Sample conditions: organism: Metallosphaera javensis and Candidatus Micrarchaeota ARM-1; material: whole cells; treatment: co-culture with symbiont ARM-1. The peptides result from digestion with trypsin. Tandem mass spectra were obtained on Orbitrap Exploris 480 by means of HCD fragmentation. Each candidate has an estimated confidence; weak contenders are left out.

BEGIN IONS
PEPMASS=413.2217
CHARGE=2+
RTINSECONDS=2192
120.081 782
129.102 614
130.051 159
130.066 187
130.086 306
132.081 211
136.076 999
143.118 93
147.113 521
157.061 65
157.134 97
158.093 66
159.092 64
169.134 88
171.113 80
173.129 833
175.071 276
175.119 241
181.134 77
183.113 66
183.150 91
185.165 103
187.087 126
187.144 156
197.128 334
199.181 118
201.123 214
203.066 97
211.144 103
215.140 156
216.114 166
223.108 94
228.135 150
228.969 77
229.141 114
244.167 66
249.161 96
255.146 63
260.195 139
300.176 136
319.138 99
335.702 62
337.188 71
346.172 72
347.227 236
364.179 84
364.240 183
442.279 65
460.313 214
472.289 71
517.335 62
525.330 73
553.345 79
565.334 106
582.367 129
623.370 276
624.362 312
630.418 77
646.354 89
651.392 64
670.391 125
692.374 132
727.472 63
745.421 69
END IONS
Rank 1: DSYLSIK [more likely than not]; or DSYISIK [less likely]
I/L variants: identical fragment masses.
Measured neutral mass: 824.429 Da
Fragment matches (first sequence): 129.10 [y_1-H2O+] | 130.09 [y_1-NH3+] | 136.08 [imm Y] | 147.11 [y_1+] | 175.07 [a_2+] | 203.07 [b_2+] | 260.20 [y_2+] | 347.23 [y_3+] | 460.31 [y_4+] | 623.37 [y_5+]